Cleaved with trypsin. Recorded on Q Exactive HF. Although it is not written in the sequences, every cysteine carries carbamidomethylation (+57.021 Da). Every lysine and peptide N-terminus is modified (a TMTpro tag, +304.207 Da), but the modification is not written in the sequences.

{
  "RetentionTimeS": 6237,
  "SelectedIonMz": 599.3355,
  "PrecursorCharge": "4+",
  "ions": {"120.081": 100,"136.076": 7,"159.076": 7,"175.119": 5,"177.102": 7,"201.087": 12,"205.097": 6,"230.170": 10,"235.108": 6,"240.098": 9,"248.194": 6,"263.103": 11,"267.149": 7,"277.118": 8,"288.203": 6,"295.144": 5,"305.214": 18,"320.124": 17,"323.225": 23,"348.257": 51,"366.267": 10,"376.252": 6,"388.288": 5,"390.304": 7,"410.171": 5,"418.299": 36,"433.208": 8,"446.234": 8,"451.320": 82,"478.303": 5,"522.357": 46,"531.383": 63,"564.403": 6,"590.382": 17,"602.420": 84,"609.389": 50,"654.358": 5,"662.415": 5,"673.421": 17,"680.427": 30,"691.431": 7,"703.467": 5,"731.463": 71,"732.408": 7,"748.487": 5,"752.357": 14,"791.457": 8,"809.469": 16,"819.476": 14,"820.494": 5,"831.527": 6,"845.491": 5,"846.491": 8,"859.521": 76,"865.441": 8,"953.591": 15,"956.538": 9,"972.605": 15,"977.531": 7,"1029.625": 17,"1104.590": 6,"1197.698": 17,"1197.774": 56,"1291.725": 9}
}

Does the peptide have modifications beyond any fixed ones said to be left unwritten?
Nope.

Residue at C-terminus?
K = lysine.

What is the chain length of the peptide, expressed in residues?
Residues: 16.

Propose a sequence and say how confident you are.
1. LLAEQLGFDFFEASAK, probability 99%

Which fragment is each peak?
120.081 Imm-F, 159.076 internal AS, 177.102 internal GF-CO, 201.087 internal AE, 205.097 internal GF, 235.108 internal FD-CO, 263.103 internal FD, 267.149 internal FF-CO, 277.118 internal FE, 295.144 internal FF, 305.214 whole tag, 320.124 internal GFD, 390.304 a1, 410.171 internal FDF, 418.299 b1, 433.208 internal LGFD, 451.320 y1, 522.357 y2, 531.383 b2, 602.420 b3, 609.389 y3, 662.415 y4-H2O, 680.427 y4, 703.467 a4, 731.463 b4, 791.457 y5-H2O, 809.469 y5, 831.527 a5, 859.521 b5, 956.538 y6, 972.605 b6, 1029.625 b7, 1291.725 b9

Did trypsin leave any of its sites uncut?
Missed sites: 0.

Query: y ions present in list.
y1, y2, y3, y4, y5 and y6.